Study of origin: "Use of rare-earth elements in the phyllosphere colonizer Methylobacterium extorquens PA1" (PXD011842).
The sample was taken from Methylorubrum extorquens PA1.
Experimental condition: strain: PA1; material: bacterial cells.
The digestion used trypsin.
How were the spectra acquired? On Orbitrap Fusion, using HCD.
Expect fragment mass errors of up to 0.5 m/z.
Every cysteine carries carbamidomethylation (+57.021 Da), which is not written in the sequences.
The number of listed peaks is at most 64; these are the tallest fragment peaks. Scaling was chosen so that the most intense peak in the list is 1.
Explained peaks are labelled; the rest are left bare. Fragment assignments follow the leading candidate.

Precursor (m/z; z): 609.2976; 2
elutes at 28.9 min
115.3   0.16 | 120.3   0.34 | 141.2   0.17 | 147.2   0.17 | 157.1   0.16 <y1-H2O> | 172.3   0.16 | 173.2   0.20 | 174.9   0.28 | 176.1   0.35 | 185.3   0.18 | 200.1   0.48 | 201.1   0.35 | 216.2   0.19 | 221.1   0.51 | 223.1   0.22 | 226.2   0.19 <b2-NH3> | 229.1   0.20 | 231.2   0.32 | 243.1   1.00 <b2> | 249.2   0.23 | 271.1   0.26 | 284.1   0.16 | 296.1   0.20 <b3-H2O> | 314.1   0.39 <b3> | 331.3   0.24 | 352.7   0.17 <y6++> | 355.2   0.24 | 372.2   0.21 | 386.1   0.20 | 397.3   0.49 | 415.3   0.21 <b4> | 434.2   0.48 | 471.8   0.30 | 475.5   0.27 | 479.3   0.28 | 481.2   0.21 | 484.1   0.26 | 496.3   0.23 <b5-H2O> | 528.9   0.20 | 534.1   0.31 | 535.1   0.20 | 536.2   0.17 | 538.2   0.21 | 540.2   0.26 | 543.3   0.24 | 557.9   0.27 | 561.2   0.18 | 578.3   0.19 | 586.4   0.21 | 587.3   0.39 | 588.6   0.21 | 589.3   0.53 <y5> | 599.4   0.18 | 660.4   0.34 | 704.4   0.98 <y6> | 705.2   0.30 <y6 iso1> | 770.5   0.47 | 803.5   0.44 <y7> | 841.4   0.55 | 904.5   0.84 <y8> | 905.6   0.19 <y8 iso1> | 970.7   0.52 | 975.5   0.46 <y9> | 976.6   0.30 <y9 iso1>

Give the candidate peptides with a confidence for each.
(+43.01)-AQATVDNAQTR
Match confidence: probable

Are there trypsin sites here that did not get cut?
Zero.